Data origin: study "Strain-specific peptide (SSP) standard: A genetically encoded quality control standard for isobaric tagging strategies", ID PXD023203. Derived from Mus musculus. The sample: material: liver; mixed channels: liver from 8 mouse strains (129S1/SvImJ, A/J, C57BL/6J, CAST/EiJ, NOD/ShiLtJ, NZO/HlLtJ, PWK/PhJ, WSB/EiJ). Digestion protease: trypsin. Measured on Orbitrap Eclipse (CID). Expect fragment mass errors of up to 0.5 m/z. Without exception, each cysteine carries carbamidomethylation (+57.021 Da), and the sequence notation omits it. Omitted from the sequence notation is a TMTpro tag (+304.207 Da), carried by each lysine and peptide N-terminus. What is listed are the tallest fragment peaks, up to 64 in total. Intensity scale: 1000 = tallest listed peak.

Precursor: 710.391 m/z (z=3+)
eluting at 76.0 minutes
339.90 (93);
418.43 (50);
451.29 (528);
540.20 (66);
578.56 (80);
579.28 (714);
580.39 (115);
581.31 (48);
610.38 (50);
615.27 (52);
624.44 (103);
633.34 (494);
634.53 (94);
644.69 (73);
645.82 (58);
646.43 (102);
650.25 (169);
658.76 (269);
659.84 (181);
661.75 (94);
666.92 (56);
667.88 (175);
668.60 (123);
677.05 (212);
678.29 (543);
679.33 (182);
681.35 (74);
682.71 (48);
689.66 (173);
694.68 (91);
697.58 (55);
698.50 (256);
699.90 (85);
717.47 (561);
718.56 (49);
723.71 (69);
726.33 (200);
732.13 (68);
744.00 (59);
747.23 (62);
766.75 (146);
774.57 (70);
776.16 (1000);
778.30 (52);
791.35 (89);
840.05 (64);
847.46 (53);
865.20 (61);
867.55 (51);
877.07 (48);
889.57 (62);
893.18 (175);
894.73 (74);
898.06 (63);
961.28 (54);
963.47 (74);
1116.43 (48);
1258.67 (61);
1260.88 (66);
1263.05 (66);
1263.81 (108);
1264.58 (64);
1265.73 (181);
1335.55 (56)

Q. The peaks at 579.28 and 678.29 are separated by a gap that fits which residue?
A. The residue matching the gap of 99.01 is valine (V), residue mass 99.07.

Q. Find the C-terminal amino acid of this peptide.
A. Lysine (K).

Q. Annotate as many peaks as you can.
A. 776.16 is b12 2+; 579.28 is y2; 717.47 is b11-H2O 2+; 678.29 is y3; 451.29 is y1; 633.34 is b9 2+; 677.05 is b10 2+; 726.33 is b11 2+; 679.33 is y3 isotope; 1265.73 is b9; 667.88 is b10-H2O 2+; 580.39 is y2 isotope; 624.44 is b9-H2O 2+; 646.43 is b3; 339.90 is y3 2+; 791.35 is y12-NH3 2+ or y12-H2O 2+; 963.47 is b6; 540.20 is y7 2+; 840.05 is b13 2+; 418.43 is b1

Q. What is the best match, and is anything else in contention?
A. ILDDSDSNTSVVQK
Probability: 0.99
Lower-ranked matches: nothing close

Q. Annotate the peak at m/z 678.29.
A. That's y3 at m/z 678.29, in other words the last 3 residues (VQK), charge 1+.

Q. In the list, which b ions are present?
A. b1, b3, b6, b9, b10, b11, b12 and b13.

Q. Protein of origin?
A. E3 SUMO-protein ligase RanBP2 (Ranbp2, Q9ERU9), residues 721 to 734.

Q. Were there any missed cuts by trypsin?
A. No, none.